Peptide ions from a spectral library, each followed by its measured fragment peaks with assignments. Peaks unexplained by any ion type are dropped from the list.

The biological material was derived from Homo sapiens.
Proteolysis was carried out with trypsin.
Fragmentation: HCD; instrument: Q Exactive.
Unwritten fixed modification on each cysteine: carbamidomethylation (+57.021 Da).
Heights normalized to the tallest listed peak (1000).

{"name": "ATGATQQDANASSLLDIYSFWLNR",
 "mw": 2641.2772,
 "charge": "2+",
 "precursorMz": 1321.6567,
 "mz": [212.106, 230.116, 289.165, 301.156, 358.178, 384.190, 402.254, 512.253, 530.262, 588.332, 640.314, 641.303, 658.317, 735.401, 755.345, 773.352, 822.436, 826.375, 844.384, 941.413, 958.438, 985.501, 1011.465, 1012.450, 1029.471, 1098.583, 1213.620, 1326.680, 1526.785, 1613.818, 1684.850],
 "h": [142, 179, 284, 106, 106, 132, 347, 163, 141, 624, 119, 102, 154, 285, 114, 156, 733, 135, 112, 87, 136, 1000, 114, 167, 229, 616, 767, 605, 569, 872, 558],
 "ann": ["b3-H2O", "b3", "y2", "b4", "TQQ internal", "b5-H2O", "y3", "b6-H2O", "b6", "y4", "b7-H2O", "b7-NH3", "b7", "y5", "b8-H2O", "b8", "y6", "b9-H2O", "b9", "b10-NH3", "b10", "y7", "b11-H2O", "b11-NH3", "b11", "y8", "y9", "y10", "y12", "y13", "y14"]}
Posterior probability: 90%